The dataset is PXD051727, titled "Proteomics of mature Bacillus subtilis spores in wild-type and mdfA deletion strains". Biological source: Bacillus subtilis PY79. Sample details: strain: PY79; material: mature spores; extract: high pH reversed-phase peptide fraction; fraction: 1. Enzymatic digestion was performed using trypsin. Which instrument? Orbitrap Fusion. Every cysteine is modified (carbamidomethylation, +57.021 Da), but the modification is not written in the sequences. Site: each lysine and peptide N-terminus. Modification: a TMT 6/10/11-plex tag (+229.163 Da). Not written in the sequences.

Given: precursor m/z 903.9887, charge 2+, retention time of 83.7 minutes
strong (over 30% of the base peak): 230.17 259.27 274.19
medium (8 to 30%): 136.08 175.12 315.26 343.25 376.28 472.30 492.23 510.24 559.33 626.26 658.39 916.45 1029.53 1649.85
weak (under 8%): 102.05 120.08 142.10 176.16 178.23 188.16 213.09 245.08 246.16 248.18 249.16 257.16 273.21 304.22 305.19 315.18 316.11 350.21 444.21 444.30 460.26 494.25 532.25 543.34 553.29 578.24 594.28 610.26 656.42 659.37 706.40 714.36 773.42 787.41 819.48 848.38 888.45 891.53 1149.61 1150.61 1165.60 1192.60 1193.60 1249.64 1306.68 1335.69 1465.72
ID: IEADEELYLIDVR - 99%
Modifications: only the fixed ones | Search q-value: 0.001 | Protein match: Putative sulfurtransferase YtwF (ytwF, O32072) | Neutral mass: 1805.963 Da
Ions assigned:
175.12 y1
274.19 y2
891.53 y7
1149.61 y9
1335.69 y11
343.25 b1
472.30 b2
543.34 b3
787.41 b5
916.45 b6
1029.53 b7
1192.60 b8
257.16 y2-NH3
315.26 a1
444.30 a2
888.45 a6
316.11 internal EAD
102.05 E immonium
136.08 Y immonium
230.17 tag ion
1150.61 y9 isotope
1193.60 b8 isotope